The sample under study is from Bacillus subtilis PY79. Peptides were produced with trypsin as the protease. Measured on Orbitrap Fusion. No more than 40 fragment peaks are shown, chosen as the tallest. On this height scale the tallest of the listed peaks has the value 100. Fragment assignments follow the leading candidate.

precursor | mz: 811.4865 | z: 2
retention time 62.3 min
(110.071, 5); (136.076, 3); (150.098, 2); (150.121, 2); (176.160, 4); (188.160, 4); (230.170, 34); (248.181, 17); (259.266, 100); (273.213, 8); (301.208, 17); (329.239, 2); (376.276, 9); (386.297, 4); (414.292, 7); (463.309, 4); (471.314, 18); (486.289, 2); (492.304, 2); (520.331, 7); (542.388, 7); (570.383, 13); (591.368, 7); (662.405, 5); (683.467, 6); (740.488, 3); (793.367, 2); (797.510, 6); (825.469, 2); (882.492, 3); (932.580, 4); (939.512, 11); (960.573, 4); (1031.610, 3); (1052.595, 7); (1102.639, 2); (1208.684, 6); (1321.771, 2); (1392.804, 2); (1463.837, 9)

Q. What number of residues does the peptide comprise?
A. 13 amino acid residues.

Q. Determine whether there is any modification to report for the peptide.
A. Yes, record a TMT 6/10/11-plex tag on the N-terminus and a TMT 6/10/11-plex tag on K13.

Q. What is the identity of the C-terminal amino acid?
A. The residue is lysine (K).

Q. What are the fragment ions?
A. 376.276 (y1 +K(+229.16)); 463.309 (y2 +S); 520.331 (y3 +G); 591.368 (y4 +A); 662.405 (y5 +A); 825.469 (y6 +Y); 882.492 (y7 +G); 939.512 (y8 +G); 1052.595 (y9 +L); 1208.684 (y11 +GV); 1321.771 (y12 +I); 301.208 (b1 +(+229.16)-A); 414.292 (b2 +I); 471.314 (b3 +G); 570.383 (b4 +V); 683.467 (b5 +L); 740.488 (b6 +G); 797.510 (b7 +G); 960.573 (b8 +Y); 1031.610 (b9 +A); 1102.639 (b10 +A); 273.213 (a1); 386.297 (a2); 542.388 (a4); 932.580 (a8); 136.076 (imm(Y)); 230.170 (cleaved tag)

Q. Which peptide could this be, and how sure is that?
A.
1. (+229.16)-AIGVLGGYAAGSK(+229.16) 99%

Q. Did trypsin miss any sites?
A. Missed sites: 0.

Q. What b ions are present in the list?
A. b1, b2, b3, b4, b5, b6, b7, b8, b9 and b10.